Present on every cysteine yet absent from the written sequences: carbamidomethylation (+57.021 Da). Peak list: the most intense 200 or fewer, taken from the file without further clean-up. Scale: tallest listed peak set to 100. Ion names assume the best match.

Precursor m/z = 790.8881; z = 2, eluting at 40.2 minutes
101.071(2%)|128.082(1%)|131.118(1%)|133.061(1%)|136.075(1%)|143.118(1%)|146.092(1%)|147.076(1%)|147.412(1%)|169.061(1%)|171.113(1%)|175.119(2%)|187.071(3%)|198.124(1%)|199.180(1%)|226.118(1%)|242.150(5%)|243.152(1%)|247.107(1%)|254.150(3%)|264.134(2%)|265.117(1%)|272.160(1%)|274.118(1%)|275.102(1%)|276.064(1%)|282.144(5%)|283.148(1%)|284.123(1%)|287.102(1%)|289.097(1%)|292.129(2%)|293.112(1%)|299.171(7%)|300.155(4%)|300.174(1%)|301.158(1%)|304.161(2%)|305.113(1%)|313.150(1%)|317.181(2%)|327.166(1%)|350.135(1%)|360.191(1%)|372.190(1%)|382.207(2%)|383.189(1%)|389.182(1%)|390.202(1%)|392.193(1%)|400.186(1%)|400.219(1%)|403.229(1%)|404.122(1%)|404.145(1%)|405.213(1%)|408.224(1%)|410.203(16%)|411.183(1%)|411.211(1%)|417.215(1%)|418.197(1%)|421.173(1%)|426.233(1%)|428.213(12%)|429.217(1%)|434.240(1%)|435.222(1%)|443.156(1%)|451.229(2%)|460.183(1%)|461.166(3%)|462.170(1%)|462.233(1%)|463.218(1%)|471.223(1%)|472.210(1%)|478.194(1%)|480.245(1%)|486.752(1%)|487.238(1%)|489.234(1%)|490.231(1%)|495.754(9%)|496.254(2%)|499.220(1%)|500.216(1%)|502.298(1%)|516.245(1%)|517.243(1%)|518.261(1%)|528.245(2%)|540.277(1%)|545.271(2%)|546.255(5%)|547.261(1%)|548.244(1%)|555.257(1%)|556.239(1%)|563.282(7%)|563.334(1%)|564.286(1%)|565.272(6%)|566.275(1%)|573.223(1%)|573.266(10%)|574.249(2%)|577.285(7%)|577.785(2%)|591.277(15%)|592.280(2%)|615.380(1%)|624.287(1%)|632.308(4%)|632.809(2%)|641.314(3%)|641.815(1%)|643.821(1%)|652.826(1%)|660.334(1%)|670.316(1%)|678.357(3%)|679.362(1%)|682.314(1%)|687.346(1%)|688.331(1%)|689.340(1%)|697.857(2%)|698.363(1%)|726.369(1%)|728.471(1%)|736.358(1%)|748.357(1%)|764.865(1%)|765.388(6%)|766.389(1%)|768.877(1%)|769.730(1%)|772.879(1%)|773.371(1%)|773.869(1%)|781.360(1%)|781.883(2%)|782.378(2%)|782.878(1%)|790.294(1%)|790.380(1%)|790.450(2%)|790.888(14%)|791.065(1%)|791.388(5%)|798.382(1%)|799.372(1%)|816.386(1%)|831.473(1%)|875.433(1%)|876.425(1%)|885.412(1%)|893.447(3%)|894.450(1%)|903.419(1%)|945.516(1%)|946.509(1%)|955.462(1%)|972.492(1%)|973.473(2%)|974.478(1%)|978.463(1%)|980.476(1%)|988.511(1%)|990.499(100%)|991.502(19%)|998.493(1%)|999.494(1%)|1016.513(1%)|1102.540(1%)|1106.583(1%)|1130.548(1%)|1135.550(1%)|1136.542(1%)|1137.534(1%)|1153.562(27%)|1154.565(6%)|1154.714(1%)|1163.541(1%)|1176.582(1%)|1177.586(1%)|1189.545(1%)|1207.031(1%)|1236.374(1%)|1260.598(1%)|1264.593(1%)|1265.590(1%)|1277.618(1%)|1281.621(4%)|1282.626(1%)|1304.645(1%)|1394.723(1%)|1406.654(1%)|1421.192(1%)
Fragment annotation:
175.119  y1+
304.161  y2+
451.229  y3+
565.272  y4+
678.357  y5+
765.388  y6+
893.447  y7+
990.499  y8+
495.754  y8++
1153.562  y9+
577.285  y9++
1281.621  y10+
641.314  y10++
697.857  y11++
726.369  y12++
187.071  b2+
300.155  b3+
428.213  b4+
591.277  b5+
688.331  b6+
816.386  b7+
903.419  b8+
1016.513  b9+
1130.548  b10+
1277.618  b11+
1406.654  b12+
547.261  y4-H2O+
548.244  y4-NH3+
748.357  y6-NH3+
875.433  y7-H2O+
876.425  y7-NH3+
972.492  y8-H2O+
973.473  y8-NH3+
486.752  y8-H2O++
487.238  y8-NH3++
1135.550  y9-H2O+
1136.542  y9-NH3+
1264.593  y10-NH3+
632.308  y10-H2O++
169.061  b2-H2O+
282.144  b3-H2O+
410.203  b4-H2O+
411.183  b4-NH3+
573.266  b5-H2O+
574.249  b5-NH3+
670.316  b6-H2O+
798.382  b7-H2O+
885.412  b8-H2O+
998.493  b9-H2O+
1260.598  b11-NH3+
272.160  a3+
400.219  a4+
563.282  a5+
660.334  a6+
988.511  a9+
781.883  precursor-H2O++
782.378  precursor-NH3++
790.888  precursor++
143.118  GL-CO internal
171.113  GL internal
198.124  PQ-CO internal
226.118  PQ internal
242.150  LQ internal
264.134  QY-CO internal
292.129  QY internal
299.171  GLQ internal
313.150  PQS internal
389.182  QYP internal
405.213  LQY internal
426.233  PQSL internal
462.233  GLQY internal
517.243  QYPQ internal
540.277  PQSLN internal
687.346  PQSLNF internal
101.071  imm. Q
136.075  imm. Y
243.152  LQ internal isotope
283.148  b3-H2O+ isotope
300.174  GLQ internal isotope
301.158  b3+ isotope
429.217  b4+ isotope
496.254  y8++ isotope
564.286  a5+ isotope
566.275  y4+ isotope
577.785  y9++ isotope
592.280  b5+ isotope
632.809  y10-H2O++ isotope
641.815  y10++ isotope
679.362  y5+ isotope
689.340  b6+ isotope
698.363  y11++ isotope
766.389  y6+ isotope
782.878  precursor-NH3++ isotope
791.388  precursor++ isotope
894.450  y7+ isotope
974.478  y8-NH3+ isotope
991.502  y8+ isotope
999.494  b9-H2O+ isotope
1154.565  y9+ isotope
1265.590  y10-NH3+ isotope
1282.626  y10+ isotope
Best match: EGLQYPQSLNFER (99%)
PTMs: none | Molecular formula: C70H105N19O23 | Calculated monoisotopic mass: 1579.7631 Da | Precursor mass error: -0.9 ppm | Matched intensity: 87% | Cleavages seen: 12 of 12 | Neutral mass: 1579.762 Da | Order taken from the database: none

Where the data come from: Sample details: run type: standard. These are HCD spectra. Origin: chemical peptide synthesis.